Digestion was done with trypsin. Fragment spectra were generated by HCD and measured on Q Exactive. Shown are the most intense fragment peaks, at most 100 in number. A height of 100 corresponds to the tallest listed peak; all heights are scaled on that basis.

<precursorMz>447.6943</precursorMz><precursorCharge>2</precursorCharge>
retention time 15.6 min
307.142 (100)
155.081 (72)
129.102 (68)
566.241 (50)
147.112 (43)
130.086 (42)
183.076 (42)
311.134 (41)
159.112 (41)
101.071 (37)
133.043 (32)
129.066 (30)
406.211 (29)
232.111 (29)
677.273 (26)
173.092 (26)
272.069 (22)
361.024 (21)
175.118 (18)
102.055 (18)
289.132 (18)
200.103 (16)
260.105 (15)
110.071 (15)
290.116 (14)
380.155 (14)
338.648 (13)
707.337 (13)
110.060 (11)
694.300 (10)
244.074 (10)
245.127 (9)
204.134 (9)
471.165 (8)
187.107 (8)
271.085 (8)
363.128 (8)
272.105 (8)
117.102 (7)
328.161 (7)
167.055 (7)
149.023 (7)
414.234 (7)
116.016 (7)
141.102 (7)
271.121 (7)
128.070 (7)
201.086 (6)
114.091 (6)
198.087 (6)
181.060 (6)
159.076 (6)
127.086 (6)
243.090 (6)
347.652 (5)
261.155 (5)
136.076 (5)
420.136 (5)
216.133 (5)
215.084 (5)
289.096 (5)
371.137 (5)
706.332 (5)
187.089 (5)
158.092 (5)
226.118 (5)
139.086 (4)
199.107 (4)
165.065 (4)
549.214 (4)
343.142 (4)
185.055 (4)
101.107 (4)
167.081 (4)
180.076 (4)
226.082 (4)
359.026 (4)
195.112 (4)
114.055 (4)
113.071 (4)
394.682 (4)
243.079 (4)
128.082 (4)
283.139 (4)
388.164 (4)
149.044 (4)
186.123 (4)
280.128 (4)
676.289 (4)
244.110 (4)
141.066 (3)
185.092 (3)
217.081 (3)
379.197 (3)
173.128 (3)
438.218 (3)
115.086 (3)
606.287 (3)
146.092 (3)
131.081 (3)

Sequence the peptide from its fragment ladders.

For the precursor at m/z 447.6943 in charge state 2+, the neutral mass is 893.374 Da.

We read the y series from the C-terminus, starting from water plus a proton (19.018):
y1 147.112: +128.094 = K
y2 307.142: +160.030 = C(+57.02)
y3 406.211: +99.069 = V
y4 566.241: +160.030 = C(+57.02)
y5 694.300: +128.059 = Q
Subtract the last y ion from the whole peptide (MH+): 200.08 = perhaps A + E (order unknown)

From these steps alone: <200.08>QC[+57.0215]VC[+57.0215]K.

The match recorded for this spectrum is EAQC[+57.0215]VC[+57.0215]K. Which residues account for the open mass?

200.08 Da is EA, whose residues add up to 200.080.
Whole peptide: calculated 893.374 Da, measured 893.374.

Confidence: high
Fragment ions: y1 (147.112); y2 (307.142); y3 (406.211); y4 (566.241); y5 (694.300); y5++ (347.652); b2 (201.086); y1-H2O (129.102); y1-NH3 (130.086); y2-H2O (289.132); y2-NH3 (290.116); y4-NH3 (549.214); y5-NH3 (677.273); b2-H2O (183.076); b3-H2O (311.134); b4-H2O (471.165); a1 (102.055); a2 (173.092); int(QC[+57.0215]V) (388.164); int(C[+57.0215]VC[+57.0215]) (420.136); immonium Q (101.071); immonium K (101.107); immonium C(cam) (133.043)